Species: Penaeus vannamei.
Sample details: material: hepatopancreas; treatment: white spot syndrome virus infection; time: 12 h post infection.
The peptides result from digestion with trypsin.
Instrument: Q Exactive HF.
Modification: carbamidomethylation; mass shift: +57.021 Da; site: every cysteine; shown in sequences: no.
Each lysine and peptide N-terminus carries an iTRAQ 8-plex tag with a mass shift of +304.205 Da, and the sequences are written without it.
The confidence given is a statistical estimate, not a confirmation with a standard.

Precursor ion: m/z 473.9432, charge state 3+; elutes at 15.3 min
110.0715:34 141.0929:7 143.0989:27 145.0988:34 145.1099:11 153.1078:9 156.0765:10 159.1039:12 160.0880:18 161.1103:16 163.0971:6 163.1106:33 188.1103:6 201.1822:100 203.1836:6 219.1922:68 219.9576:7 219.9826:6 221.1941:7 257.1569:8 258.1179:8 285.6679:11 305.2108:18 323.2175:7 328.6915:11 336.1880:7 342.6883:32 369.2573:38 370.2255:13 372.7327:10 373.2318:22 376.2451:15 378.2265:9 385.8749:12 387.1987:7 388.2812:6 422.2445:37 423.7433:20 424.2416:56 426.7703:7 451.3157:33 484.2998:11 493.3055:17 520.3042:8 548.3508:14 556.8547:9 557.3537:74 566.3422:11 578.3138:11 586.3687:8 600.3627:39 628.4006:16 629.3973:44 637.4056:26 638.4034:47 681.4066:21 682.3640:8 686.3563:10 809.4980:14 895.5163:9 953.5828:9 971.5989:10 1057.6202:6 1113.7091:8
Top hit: AHGNVADK
Chance of being right: 90%
Runners-up: none in contention
Modifications: only the fixed ones; Molecular formula: C47[13C]14H102N18[15N]2O18; Theoretical neutral mass: 1418.8091 Da; Error: -1.0 ppm; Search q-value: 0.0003; Source protein: RSE1/DDB1/CPSF1 first beta-propeller domain-containing protein (C7M84_008998, A0A423T845); Species: Penaeus vannamei; Residues the ladder does not order: V5-A6
Labelled peaks: 110.0715 (immonium H) | 257.1569 (b2 2+) | 285.6679 (b3 2+) | 305.2108 (whole tag) | 342.6883 (b4 2+) | 376.2451 (b1) | 451.3157 (y1) | 566.3422 (y2)